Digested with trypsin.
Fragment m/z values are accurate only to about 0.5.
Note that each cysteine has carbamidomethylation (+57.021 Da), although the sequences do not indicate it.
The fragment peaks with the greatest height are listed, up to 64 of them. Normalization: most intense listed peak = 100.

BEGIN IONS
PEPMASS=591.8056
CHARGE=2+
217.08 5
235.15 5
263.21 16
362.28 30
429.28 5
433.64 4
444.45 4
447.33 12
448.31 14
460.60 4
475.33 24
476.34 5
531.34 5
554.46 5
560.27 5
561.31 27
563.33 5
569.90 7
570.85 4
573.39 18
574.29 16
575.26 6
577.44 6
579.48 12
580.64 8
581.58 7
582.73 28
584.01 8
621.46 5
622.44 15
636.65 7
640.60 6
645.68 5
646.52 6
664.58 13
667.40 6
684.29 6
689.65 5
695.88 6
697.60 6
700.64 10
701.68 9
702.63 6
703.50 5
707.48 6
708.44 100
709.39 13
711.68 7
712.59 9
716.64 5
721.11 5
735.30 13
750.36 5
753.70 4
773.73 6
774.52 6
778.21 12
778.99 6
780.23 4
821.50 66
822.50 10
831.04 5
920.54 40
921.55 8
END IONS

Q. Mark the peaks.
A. 708.44 is y6 | 821.50 is y7 | 920.54 is y8 | 362.28 is b3 | 582.73 is precursor-H2O^2+ | 561.31 is y5 | 475.33 is b4 | 263.21 is b2 | 622.44 is b5 | 448.31 is y4 | 709.39 is y6 isotope | 447.33 is a4 | 822.50 is y7 isotope | 921.55 is b8 | 707.48 is a6 | 476.34 is b4 isotope | 235.15 is a2

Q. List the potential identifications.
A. FDVIFIDADK [99%]

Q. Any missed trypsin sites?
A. No missed sites.

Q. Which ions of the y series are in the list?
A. y4, y5, y6, y7 and y8.